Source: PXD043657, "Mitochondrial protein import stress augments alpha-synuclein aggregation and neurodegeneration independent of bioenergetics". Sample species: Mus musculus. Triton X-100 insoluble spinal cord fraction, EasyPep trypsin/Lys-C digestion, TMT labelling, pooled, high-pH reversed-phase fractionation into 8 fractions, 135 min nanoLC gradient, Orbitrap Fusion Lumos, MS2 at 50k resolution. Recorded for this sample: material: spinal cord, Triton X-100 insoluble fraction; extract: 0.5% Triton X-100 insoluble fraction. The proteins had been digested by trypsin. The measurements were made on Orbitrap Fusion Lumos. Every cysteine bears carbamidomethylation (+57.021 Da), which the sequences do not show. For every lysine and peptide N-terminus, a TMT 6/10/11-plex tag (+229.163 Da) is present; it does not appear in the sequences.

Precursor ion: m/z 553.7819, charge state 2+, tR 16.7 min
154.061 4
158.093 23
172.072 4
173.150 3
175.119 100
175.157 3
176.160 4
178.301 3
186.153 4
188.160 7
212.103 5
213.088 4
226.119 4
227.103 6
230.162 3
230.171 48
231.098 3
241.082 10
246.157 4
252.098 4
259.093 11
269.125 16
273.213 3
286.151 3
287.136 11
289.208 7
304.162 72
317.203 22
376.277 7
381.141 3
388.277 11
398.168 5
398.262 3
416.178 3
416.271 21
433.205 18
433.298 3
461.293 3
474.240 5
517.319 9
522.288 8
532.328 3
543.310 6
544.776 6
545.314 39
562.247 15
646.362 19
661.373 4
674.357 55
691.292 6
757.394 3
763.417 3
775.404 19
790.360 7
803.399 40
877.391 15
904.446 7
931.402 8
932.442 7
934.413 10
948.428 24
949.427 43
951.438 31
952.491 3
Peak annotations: 175.119 -> y1, 304.162 -> y2, 433.205 -> y3, 562.247 -> y4, 691.292 -> y5, 790.360 -> y6, 317.203 -> b1, 416.271 -> b2, 545.314 -> b3, 674.357 -> b4, 803.399 -> b5, 932.442 -> b6, 158.093 -> y1-NH3, 286.151 -> y2-H2O, 287.136 -> y2-NH3, 416.178 -> y3-NH3, 398.262 -> b2-H2O, 289.208 -> a1, 388.277 -> a2, 517.319 -> a3, 646.362 -> a4, 775.404 -> a5, 904.446 -> a6, 544.776 -> parent-H2O^2, 231.098 -> internal EE-CO, 241.082 -> internal EE-H2O, 259.093 -> internal EE, 230.171 -> cleaved tag
Matches: {"SVEEEER": "secure, 99%"}
Elemental formula: C42[13C]4H76N11[15N]O19
Error: +3.5 ppm
Share of listed intensity explained: 69%
Cleavages seen: 6 of 6
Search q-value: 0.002